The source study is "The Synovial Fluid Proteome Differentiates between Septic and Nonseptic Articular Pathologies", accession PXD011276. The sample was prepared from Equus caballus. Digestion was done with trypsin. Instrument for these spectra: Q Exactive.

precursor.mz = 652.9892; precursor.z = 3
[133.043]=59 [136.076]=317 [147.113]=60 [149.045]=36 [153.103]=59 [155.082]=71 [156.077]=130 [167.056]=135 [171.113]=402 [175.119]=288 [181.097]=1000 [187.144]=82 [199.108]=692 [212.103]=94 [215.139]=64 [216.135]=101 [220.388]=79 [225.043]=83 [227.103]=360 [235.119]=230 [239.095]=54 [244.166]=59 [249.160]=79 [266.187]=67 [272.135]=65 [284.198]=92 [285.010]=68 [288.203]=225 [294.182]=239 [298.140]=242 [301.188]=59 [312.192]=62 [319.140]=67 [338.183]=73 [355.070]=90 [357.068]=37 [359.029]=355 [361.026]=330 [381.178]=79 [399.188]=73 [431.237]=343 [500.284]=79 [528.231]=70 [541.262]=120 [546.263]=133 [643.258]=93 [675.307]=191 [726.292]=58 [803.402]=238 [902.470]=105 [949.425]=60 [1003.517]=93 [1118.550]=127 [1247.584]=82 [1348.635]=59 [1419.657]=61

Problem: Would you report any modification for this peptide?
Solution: Modifications to report: none.

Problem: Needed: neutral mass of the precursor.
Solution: The expression (m/z − 1.00728) × 3 evaluates to 1955.946 Da.

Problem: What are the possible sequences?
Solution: PTLPEATEDTVKEDAANR
Match confidence: confident

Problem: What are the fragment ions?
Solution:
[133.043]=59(unassigned) [136.076]=317(unassigned) [147.113]=60(unassigned) [149.045]=36(unassigned) [153.103]=59(unassigned) [155.082]=71(unassigned) [156.077]=130(unassigned) [167.056]=135(unassigned) [171.113]=402(a2) [175.119]=288(y1) [181.097]=1000(b2-H2O) [187.144]=82(internal TL-CO) [199.108]=692(b2) [212.103]=94(unassigned) [215.139]=64(internal TL) [216.135]=101(unassigned) [220.388]=79(unassigned) [225.043]=83(unassigned) [227.103]=360(internal PE) [235.119]=230(unassigned) [239.095]=54(unassigned) [244.166]=59(unassigned) [249.160]=79(unassigned) [266.187]=67(unassigned) [272.135]=65(y2-NH3) [284.198]=92(a3) [285.010]=68(unassigned) [288.203]=225(unassigned) [294.182]=239(b3-H2O) [298.140]=242(internal PEA) [301.188]=59(unassigned) [312.192]=62(b3) [319.140]=67(unassigned) [338.183]=73(unassigned) [355.070]=90(unassigned) [357.068]=37(unassigned) [359.029]=355(unassigned) [361.026]=330(unassigned) [381.178]=79(unassigned) [399.188]=73(internal PEAT) [431.237]=343(y4) [500.284]=79(unassigned) [528.231]=70(internal PEATE) [541.262]=120(unassigned) [546.263]=133(y5) [643.258]=93(internal PEATED) [675.307]=191(y6) [726.292]=58(unassigned) [803.402]=238(y7) [902.470]=105(y8) [949.425]=60(unassigned) [1003.517]=93(y9) [1118.550]=127(y10) [1247.584]=82(y11) [1348.635]=59(y12) [1419.657]=61(unassigned)

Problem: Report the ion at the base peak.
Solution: At m/z 181.097: b2-H2O, corresponding to the first 2 residues (PT), charge 1+ after loss of water.

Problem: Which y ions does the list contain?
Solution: y1, y4, y5, y6, y7, y8, y9, y10, y11 and y12.